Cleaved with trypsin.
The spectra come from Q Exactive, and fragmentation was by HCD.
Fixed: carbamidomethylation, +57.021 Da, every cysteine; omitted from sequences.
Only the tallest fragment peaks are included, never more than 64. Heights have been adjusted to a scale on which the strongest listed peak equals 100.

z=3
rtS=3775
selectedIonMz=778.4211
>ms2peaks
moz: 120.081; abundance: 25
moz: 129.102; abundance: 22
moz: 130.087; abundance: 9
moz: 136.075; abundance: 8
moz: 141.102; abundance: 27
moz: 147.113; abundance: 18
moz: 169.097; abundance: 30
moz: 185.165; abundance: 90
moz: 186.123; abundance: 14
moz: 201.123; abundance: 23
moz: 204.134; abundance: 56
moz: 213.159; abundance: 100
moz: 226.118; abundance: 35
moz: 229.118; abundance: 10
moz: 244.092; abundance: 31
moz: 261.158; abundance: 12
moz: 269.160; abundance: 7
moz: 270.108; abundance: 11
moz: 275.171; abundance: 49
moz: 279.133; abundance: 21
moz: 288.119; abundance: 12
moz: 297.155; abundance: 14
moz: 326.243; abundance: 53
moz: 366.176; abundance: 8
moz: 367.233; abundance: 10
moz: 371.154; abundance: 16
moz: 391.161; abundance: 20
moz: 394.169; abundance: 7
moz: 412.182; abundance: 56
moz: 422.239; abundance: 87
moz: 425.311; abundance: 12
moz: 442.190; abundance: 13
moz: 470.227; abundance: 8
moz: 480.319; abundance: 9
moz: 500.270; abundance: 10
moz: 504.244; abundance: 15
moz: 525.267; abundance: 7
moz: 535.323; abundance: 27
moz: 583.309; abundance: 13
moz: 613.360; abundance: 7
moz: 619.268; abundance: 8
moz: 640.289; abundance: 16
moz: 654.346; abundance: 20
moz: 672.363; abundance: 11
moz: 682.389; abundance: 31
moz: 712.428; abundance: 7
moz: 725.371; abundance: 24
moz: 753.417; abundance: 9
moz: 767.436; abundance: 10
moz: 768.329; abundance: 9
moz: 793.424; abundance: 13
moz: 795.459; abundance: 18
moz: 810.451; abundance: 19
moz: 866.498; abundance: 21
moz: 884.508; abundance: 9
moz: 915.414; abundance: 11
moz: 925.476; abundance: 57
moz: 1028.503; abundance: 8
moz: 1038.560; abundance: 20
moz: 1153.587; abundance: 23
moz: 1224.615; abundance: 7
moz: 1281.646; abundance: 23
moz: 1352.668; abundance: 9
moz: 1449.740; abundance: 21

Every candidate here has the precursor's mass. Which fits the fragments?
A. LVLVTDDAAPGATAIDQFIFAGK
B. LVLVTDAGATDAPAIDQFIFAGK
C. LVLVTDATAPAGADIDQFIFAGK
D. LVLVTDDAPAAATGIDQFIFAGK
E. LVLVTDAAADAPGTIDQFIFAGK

(C)

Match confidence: 0.99
Annotation: 147.113: y1 +K; 204.134: y2 +G; 275.171: y3 +A; 422.239: y4 +F; 535.323: y5 +I; 682.389: y6 +F; 810.451: y7 +Q; 925.476: y8 +D; 1038.560: y9 +I; 1153.587: y10 +D; 1224.615: y11 +A; 1281.646: y12 +G; 1449.740: y14 +PA; 725.371: y14++; 213.159: b2 +LV; 326.243: b3 +L; 425.311: b4 +V; 712.428: b7 +TDA; 884.508: b9 +TA; 129.102: y1-H2O; 130.087: y1-NH3; 186.123: y2-H2O; 793.424: y7-NH3; 795.459: b8-H2O; 866.498: b9-H2O; 185.165: a2; 141.102: int AP-CO; 169.097: int AP; 201.123: int VT; 226.118: int PAG; 229.118: int DI; 244.092: int DQ; 261.158: int FI; 270.108: int TDA-H2O; 288.119: int TDA; 297.155: int APAG; 391.161: int DQF; 412.182: int PAGAD; 504.244: int IDQF; 525.267: int PAGADI; 120.081: F immonium